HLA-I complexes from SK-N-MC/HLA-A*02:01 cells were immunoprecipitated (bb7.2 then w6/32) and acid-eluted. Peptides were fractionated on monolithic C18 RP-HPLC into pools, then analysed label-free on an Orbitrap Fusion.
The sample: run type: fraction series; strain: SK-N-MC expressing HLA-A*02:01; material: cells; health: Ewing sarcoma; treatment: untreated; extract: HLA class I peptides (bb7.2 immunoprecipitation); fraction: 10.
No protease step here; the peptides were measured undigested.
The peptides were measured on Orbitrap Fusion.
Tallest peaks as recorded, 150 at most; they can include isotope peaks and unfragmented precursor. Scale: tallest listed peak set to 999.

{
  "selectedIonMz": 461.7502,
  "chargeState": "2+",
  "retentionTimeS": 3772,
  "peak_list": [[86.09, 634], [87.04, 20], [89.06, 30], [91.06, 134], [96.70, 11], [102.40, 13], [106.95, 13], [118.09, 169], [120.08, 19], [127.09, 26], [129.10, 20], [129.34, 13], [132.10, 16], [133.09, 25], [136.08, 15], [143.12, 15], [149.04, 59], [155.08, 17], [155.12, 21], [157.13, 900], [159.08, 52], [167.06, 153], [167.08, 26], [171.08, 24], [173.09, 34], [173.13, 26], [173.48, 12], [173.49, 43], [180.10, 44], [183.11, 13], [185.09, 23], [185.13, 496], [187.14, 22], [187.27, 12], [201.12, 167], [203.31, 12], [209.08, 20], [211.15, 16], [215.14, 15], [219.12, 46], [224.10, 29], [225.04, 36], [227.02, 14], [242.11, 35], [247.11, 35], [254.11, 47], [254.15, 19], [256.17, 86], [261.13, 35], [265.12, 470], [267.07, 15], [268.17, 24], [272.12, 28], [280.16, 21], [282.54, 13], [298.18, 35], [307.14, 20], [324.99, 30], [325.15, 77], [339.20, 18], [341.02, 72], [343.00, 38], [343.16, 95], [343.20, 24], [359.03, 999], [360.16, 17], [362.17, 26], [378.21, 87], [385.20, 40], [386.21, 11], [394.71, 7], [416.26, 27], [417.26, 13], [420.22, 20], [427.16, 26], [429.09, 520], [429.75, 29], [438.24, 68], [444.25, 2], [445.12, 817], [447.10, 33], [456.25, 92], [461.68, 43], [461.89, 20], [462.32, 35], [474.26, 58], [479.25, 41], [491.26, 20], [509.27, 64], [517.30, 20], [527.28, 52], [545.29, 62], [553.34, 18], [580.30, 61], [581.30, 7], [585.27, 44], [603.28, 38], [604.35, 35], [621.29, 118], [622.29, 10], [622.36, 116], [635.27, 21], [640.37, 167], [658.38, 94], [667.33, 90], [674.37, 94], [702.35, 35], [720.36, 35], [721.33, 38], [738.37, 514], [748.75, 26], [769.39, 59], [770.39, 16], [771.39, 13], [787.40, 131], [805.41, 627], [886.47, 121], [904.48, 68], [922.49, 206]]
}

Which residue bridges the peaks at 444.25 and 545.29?
The observed gap, 101.04, agrees with the residue mass of threonine (T), 101.05.

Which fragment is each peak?
118.09 y_1+ +V; 265.12 y_2+ +M[+15.9949]; 378.21 y_3+ +I; 479.25 y_4+ +T; 580.30 y_5+ +T; 667.33 y_6+ +S; 738.37 y_7+ +A; 185.13 b_2+ +AI; 256.17 b_3+ +A; 343.20 b_4+ +S; 444.25 b_5+ +T; 545.29 b_6+ +T; 658.38 b_7+ +I; 805.41 b_8+ +M[+15.9949]; 201.12 y_2-CH4SO+; 247.11 y_2-H2O+; 674.37 y_7-CH4SO+; 720.36 y_7-H2O+; 527.28 b_6-H2O+; 640.37 b_7-H2O+; 787.40 b_8-H2O+; 157.13 a_2+; 517.30 a_6+; 429.75 prec-CH4SO++; 922.49 prec+; 159.08 internal AS; 187.14 internal TI-CO; 215.14 internal TI; 261.13 internal IM[+15.9949]; 362.17 internal TIM[+15.9949]

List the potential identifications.
AIASTTIM[+15.9949]V, probability 99%

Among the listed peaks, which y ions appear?
y1, y2, y3, y4, y5, y6 and y7.

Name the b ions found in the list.
b2, b3, b4, b5, b6, b7 and b8.